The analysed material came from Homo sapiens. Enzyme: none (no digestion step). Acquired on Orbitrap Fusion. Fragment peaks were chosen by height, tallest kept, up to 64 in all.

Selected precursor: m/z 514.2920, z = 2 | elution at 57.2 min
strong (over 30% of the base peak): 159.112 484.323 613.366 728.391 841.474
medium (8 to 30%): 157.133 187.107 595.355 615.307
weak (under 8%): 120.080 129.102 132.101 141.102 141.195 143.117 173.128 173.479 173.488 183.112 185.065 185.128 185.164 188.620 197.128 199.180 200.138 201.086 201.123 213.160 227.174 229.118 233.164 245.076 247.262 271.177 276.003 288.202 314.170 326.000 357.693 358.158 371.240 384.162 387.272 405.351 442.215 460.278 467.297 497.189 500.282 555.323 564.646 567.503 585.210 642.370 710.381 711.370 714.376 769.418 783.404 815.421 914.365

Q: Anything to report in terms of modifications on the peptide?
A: No, none to report.

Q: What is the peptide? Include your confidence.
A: SVIDEPVRL [99%]

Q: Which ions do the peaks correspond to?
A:
- y1, 132.101
- a2, 159.112
- internal-VI-CO, 185.164
- b2, 187.107
- internal-PV, 197.128
- internal-ID-CO, 201.123
- internal-VI, 213.160
- internal-ID, 229.118
- internal-DE, 245.076
- y2-NH3, 271.177
- y2, 288.202
- internal-IDE, 358.158
- y3, 387.272
- y4-NH3, 467.297
- y4, 484.323
- y5-H2O, 595.355
- y5, 613.366
- y6-H2O, 710.381
- y6-NH3, 711.370
- y6, 728.391
- y7, 841.474